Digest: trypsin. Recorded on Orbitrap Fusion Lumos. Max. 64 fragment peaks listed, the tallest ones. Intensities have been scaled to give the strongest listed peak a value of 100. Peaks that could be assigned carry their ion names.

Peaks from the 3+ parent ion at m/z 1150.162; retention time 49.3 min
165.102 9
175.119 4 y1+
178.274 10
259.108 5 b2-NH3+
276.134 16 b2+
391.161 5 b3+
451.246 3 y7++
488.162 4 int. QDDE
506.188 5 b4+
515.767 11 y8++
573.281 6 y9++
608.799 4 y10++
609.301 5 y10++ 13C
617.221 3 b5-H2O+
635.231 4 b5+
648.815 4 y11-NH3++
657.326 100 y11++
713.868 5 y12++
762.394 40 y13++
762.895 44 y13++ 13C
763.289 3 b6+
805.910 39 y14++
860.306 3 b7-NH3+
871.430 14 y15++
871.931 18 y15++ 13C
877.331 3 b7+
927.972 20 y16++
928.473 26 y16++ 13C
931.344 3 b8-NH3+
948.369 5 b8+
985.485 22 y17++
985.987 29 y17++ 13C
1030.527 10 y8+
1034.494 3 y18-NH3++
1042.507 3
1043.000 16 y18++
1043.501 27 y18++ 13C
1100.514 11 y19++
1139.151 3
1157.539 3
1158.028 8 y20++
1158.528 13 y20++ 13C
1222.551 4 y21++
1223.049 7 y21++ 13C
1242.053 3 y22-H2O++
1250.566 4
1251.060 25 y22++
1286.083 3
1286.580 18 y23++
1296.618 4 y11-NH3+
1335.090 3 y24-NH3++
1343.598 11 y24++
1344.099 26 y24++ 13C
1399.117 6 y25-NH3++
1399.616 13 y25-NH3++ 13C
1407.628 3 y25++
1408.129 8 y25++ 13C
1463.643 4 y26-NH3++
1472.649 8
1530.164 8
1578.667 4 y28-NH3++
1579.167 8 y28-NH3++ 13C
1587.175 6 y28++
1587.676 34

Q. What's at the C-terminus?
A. Arginine (R)

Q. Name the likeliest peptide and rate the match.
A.
#1 FQDDEQNAGEDDN[Deamidated]DIMSPLPADEEAELQRR | firm, 98%

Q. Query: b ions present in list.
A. b2, b3, b4, b5, b6, b7 and b8.